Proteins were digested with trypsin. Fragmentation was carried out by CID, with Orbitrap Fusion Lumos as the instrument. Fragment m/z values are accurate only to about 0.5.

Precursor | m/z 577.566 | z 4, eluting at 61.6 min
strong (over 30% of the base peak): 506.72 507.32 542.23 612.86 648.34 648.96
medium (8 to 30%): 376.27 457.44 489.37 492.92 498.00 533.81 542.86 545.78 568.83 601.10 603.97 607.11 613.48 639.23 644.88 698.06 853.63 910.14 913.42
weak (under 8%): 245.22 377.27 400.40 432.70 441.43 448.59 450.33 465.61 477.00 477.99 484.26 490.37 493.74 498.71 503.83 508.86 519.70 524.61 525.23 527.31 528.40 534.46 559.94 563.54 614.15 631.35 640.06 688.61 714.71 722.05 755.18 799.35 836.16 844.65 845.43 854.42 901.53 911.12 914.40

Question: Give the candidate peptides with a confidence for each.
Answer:
1) IMRPDDANVAGNVHGGTILK(tmt), firm, 99%

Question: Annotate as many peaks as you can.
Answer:
648.34 y11++
506.72 b9++
612.86 y10++
542.23 b10++
910.14 b18++
376.27 y1
489.37 y2
457.44 b8++
853.63 b17++
698.06 y12++
644.88 b19+++
913.42 b8
603.97 y10-H2O++ or y16+++
607.11 b18+++
755.18 y13++
914.40 b8 M+1
799.35 b7
490.37 y2 M+1
377.27 y1 M+1

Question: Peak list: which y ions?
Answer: y1, y2, y10, y11, y12 and y13.